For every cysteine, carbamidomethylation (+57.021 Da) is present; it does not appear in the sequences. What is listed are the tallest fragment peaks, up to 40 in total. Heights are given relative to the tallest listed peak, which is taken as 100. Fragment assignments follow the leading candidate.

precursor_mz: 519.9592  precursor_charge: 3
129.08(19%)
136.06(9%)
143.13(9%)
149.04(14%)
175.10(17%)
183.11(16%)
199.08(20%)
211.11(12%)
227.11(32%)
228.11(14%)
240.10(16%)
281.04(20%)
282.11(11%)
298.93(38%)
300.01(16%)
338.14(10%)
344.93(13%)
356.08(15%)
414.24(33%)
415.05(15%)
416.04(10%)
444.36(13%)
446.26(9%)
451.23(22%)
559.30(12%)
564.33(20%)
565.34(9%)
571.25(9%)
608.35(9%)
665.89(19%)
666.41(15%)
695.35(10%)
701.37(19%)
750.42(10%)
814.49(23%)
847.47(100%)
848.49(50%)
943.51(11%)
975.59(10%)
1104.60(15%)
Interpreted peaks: 175.10 -> y1 +R, 338.14 -> y2 +Y, 451.23 -> y3 +L, 564.33 -> y4 +L, 750.42 -> y6 +SV, 847.47 -> y7 +P, 975.59 -> y8 +K, 1104.60 -> y9 +E, 665.89 -> y11++ +PE, 444.36 -> y11+++, 356.08 -> b6++, 608.35 -> y10-H2O++, 211.11 -> b2-NH3, 136.06 -> immonium Y, 565.34 -> y4 13C, 848.49 -> y7 13C
Top candidate: LNPEEKPSVLLYR (prob. 99%)
PTMs: none
Error: -0.3 ppm
Matched intensity: 46%
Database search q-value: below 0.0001
Protein match: Glutaredoxin (Tery_0356, Q119J9)
Residues: 49-61
Organism: Trichodesmium erythraeum
Measured neutral mass: 1556.856 Da
Residues the ladder does not order: L1-N2, P3-E4, S8-V9

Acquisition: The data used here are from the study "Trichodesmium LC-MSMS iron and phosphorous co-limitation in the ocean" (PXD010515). Material from Trichodesmium erythraeum IMS101 was analysed. Sample details: strain: IMS101. Proteolytic enzyme: trypsin. Recorded on Orbitrap Fusion. The fragment scans are low resolution (about ±0.5 m/z).